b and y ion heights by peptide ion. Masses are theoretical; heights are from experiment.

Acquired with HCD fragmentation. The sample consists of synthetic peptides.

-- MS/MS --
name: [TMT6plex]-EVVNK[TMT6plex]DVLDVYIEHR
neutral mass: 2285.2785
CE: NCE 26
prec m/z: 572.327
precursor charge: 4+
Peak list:
735.932:100 [b9^2]|621.877:53 [b7^2]|785.466:48 [b10^2]|717.368:41 [y5]|554.305:37 [y4]|
866.998:21 [b11^2]|441.220:20 [y3]|931.463:19 [y7]|678.419:18 [b8^2]|359.188:16 [y5^2]|
408.722:15 [y6^2]|312.178:10 [y2]|816.436:10 [y6]|514.829:9 [b5^2]|458.281:7 [b2]|
466.235:6 [y7^2]|277.656:5 [y4^2]|522.777:5 [y8^2]|1044.547:5 [y8]|175.119:4 [y1]|
557.350:2 [b3]|704.730:2 [b14^3]|923.540:2 [b12^2]|156.593:1 [y2^2]

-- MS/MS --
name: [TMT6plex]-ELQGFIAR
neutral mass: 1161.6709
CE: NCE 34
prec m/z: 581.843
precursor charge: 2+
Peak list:
804.445:100 [b5]|175.119:53 [y1]|657.377:42 [b4]|917.529:36 [b6]|359.213:27 [b1]|
988.567:26 [b7]|600.355:17 [b3]|472.297:15 [b2]|691.389:14 [y6]|563.330:11 [y5]|
246.156:5 [y2]|506.309:1 [y4]

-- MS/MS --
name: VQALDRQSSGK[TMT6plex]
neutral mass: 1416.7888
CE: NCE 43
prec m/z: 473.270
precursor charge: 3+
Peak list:
595.838:100 [y9^2]|446.264:39 [y6^2]|607.361:39 [y4]|228.134:36 [b2]|376.276:34 [y1]|
433.297:34 [y2]|520.329:31 [y3]|503.778:28 [y7^2]|735.420:24 [y5]|560.320:23 [y8^2]|
659.867:21 [y10^2]

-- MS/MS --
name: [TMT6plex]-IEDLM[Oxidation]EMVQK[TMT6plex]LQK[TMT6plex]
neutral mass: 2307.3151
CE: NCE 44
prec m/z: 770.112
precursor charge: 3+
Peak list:
587.324:100 [b3]|376.276:53 [y1]|343.254:39 [b1]|504.334:37 [y2]|617.418:33 [y3]|
472.297:29 [b2]|700.408:29 [b4]|551.871:16 [y5^2]|666.926:13 [y7^2]|487.842:11 [y4^2]|
601.405:10 [y6^2]|974.676:9 [y4]|731.447:8 [y8^2]|1102.735:7 [y5]|976.486:6 [b6]|
1201.803:4 [y6]|847.443:2 [b5]

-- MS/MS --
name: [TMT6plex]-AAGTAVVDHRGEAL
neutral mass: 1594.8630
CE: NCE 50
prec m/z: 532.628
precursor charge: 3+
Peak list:
530.314:100 [b4]|601.351:56 [b5]|429.266:51 [b3]|682.363:41 [y6]|301.207:34 [b1]|
372.244:31 [b2]|132.102:9 [y1]|545.304:7 [y5]|700.419:7 [b6]|797.390:5 [y7]|
203.139:3 [y2]|896.458:3 [y8]|914.514:2 [b8]